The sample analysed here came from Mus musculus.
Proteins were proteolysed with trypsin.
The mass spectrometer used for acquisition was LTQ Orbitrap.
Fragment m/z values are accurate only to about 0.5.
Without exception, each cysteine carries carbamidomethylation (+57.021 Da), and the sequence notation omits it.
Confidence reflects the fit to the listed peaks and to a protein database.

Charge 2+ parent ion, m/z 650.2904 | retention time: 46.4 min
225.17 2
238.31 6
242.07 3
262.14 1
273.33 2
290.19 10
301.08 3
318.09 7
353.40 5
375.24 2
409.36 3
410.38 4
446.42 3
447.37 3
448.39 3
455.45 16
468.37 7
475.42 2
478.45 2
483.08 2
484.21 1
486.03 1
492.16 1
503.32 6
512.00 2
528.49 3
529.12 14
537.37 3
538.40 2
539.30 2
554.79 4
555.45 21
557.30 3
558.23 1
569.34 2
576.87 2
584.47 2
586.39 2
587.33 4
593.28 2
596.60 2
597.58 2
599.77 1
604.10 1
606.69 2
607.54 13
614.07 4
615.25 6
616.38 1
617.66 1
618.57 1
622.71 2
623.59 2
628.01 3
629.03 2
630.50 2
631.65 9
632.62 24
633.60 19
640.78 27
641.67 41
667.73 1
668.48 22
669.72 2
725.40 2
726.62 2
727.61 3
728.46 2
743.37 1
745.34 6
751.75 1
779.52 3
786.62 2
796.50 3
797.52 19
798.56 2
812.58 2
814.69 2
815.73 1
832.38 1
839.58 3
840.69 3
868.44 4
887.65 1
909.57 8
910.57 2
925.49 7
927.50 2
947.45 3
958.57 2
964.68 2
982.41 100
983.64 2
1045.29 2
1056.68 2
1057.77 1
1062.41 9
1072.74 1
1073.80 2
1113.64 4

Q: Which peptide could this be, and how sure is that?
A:
1) WMGGAELSDDGR[+6.0201] [secure, 99%]

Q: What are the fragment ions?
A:
238.31	y2
290.19	a2
353.40	y3
375.24	b3
468.37	y4
475.42	a5
503.32	b5
537.37	y5-H2O
555.45	y5
632.62	b6
641.67	parent-H2O²⁺
668.48	y6
745.34	b7
779.52	y7-H2O
797.52	y7
798.56	y7 13C
868.44	y8
925.49	y9
947.45	b9
982.41	y10
1062.41	b10
1113.64	y11

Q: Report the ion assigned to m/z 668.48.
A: For m/z 668.48, the assignment is y6: the last 6 residues (LSDDGR), charge 1+.

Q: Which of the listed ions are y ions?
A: y2, y3, y4, y5, y6, y7, y8, y9, y10 and y11.

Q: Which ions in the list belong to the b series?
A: b3, b5, b6, b7, b9 and b10.

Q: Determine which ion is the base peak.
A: m/z 982.41 corresponds to y10, i.e. the last 10 residues (GGAELSDDGR), charge 1+.